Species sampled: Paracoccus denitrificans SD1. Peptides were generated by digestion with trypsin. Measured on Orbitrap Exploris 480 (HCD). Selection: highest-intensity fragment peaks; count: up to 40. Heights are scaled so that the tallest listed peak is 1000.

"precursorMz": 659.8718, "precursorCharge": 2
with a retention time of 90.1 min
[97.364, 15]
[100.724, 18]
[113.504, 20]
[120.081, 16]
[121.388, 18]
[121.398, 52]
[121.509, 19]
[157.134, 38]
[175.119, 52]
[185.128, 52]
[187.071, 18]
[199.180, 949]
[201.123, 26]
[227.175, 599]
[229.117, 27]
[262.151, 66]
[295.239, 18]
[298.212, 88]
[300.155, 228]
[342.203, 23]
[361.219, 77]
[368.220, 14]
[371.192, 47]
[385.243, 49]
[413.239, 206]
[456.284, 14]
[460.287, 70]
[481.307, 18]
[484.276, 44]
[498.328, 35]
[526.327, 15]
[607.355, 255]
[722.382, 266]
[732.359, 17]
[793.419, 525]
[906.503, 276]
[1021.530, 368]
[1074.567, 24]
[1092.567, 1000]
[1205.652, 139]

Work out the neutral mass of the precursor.
Result 1317.729 Da; calc: (m/z − 1.00728) × 2.

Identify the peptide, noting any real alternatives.
ILADLADFVVSR
Est. probability: 0.99

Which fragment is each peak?
120.081 [imm(F)]; 157.134 [int. LA-CO]; 175.119 [y1]; 185.128 [int. LA]; 187.071 [int. AD]; 199.180 [a2]; 201.123 [int. DL-CO]; 227.175 [b2]; 229.117 [int. DL]; 262.151 [y2]; 298.212 [b3]; 300.155 [int. LAD]; 361.219 [y3]; 371.192 [int. ADLA]; 385.243 [a4]; 413.239 [b4]; 460.287 [y4]; 498.328 [a5]; 526.327 [b5]; 607.355 [y5]; 722.382 [y6]; 793.419 [y7]; 906.503 [y8]; 1021.530 [y9]; 1092.567 [y10]; 1205.652 [y11]

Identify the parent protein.
Octaprenyl diphosphate synthase (Pden_2031, A1B3M9), residues 320 to 331.

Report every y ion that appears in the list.
y1, y2, y3, y4, y5, y6, y7, y8, y9, y10 and y11.

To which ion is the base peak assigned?
What appears at m/z 1092.567 is y10, namely the last 10 residues (ADLADFVVSR), charge 1+.

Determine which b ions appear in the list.
b2, b3, b4 and b5.